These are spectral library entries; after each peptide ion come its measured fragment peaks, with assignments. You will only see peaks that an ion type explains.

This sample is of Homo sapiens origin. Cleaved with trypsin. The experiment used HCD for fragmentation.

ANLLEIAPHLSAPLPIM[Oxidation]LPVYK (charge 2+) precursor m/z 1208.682
110.0711 : 28 "Imm-H"
129.1019 : 20 "y1-H2O"
136.0752 : 20 "Imm-Y"
147.1125 : 19 "y1"
169.1332 : 21 "internal PV-CO"
183.1490 : 20 "internal PL-CO"
186.0869 : 83 "b2"
197.1279 : 26 "internal PV"
211.1434 : 21 "internal PL"
235.1184 : 54 "internal PH"
243.1336 : 13 "internal LE"
299.1709 : 100 "b3"
310.1753 : 69 "y2"
356.2195 : 14 "internal LLE"
358.1786 : 53 "internal PIM[Oxidation]"
412.2553 : 34 "b4"
471.2637 : 13 "internal LPIM[Oxidation]"
506.2962 : 94 "y4"
524.2711 : 18 "b5-NH3"
541.2953 : 55 "b5"
619.3824 : 17 "y5"
725.4193 : 15 "b7"
912.5508 : 20 "y8-CH4SO"
976.5519 : 24 "y8"
1122.6854 : 24 "y10-CH4SO"
1230.6779 : 18 "b12"
1280.7579 : 14 "y12-CH4SO"
1440.8159 : 29 "b14"
Conf.: high

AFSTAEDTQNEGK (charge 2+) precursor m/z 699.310
120.0804 : 61 "Imm-F"
191.1168 : 100 "a2"
204.1335 : 14 "y2"
219.1116 : 57 "b2"
676.3211 : 39 "y6"
791.3481 : 63 "y7"
920.3912 : 83 "y8"
991.4287 : 69 "y9"
1092.4806 : 47 "y10"
1179.5055 : 77 "y11"
Conf.: high